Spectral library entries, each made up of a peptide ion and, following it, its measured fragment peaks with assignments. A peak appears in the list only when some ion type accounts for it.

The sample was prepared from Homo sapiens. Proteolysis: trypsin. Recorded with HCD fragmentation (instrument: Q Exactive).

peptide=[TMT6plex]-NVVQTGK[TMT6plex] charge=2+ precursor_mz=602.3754
230.17 (100)(whole tag) 316.22 (12)(a1) 344.21 (58)(b1) 376.28 (24)(y1) 415.29 (26)(a2)
433.30 (26)(y2) 443.28 (52)(b2) 514.36 (5)(a3) 534.34 (32)(y3) 542.35 (33)(b3)
593.87 (13)(precursor-NH3(2+)) 662.40 (30)(y4) 670.41 (20)(b4) 761.47 (25)(y5) 771.46 (6)(b5)
Certainty: confident

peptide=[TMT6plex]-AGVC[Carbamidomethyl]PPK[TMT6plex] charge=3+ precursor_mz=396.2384
133.04 (35)(immonium C(cam)) 230.17 (47)(whole tag) 237.17 (14)(y2(2+)) 273.21 (6)(a1) 285.69 (11)(y3(2+))
301.21 (19)(b1) 330.23 (6)(a2) 358.23 (84)(b2) 359.25 (1)(y1-NH3) 376.28 (62)(y1)
429.30 (55)(a3) 457.30 (77)(b3) 473.33 (100)(y2) 552.37 (1)(y3-H2O) 570.38 (21)(y3)
589.33 (16)(a4) 617.33 (15)(b4)
Certainty: confident